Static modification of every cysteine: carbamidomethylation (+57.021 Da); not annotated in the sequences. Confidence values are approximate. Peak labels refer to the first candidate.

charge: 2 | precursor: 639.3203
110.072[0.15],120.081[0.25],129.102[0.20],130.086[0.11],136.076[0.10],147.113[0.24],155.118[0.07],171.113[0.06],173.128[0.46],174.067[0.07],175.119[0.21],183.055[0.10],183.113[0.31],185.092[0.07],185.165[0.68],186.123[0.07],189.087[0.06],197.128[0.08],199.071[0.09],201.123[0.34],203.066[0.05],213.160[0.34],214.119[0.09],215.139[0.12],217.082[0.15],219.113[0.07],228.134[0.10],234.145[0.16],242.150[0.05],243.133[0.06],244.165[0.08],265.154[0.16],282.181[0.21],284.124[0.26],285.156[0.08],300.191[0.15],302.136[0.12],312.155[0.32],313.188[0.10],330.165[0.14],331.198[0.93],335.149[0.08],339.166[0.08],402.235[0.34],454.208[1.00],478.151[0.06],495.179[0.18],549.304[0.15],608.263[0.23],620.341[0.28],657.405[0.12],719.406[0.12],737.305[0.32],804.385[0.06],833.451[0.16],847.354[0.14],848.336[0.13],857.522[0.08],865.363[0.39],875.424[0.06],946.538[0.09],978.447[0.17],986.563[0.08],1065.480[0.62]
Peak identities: {"175.119": "y1 +R", "335.149": "y2 +C", "495.179": "y3 +C", "608.263": "y4 +L", "737.305": "y5 +E", "865.363": "y6 +Q", "978.447": "y7 +L", "1065.480": "y8 +S", "213.160": "b2 +VL", "300.191": "b3 +S", "478.151": "y3-NH3", "847.354": "y6-H2O", "848.336": "y6-NH3", "282.181": "b3-H2O", "185.165": "a2"}
Candidate peptides:
* VLSLQELCCR (0.99)
Modified residues: only the fixed ones
Error: -0.6 ppm
Share of listed intensity explained: 32%
Bond coverage: 8 of 9
Observed mass: 1276.626 Da
Stretches of unproven order: V1-L2

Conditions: The study covers Spodoptera frugiperda and Trichoplusia ni. The sample: strain: Sf21; material: cells; extract: tryptic peptides, high pH reversed-phase prefractionated; method: MaxQuant Andromeda peak list, HCD FTMS. Peptides were produced with trypsin as the protease. Where isotope peaks gave a fragment's charge, it was converted to its singly charged m/z.